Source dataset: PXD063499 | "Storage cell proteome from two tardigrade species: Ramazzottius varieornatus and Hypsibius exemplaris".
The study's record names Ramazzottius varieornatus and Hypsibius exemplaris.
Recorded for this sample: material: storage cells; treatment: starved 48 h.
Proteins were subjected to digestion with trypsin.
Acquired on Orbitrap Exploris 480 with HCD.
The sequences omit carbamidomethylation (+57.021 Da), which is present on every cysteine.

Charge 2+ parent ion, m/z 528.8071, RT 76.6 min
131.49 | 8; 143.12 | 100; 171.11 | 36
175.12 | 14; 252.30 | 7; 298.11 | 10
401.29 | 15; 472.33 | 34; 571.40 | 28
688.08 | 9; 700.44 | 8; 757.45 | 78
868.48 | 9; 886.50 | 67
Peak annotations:
mz,ion
143.12,a2
757.45,y7
886.50,y8
171.11,b2
472.33,y4
571.40,y5
401.29,y3
175.12,y1
868.48,y8-H2O
700.44,y6
Likeliest peptide: GLEGEVALIR
Certainty: very high
PTMs: none
Calculated mass: 1055.5975 Da
Mass error: +2.0 ppm
Intensity explained: 92%
Cleavages seen: 7 of 9
Protein: 2-oxoglutarate dehydrogenase complex component E1 (BV898_11087, A0A1W0WHN3)
Residues whose order the peaks leave open: G1-L2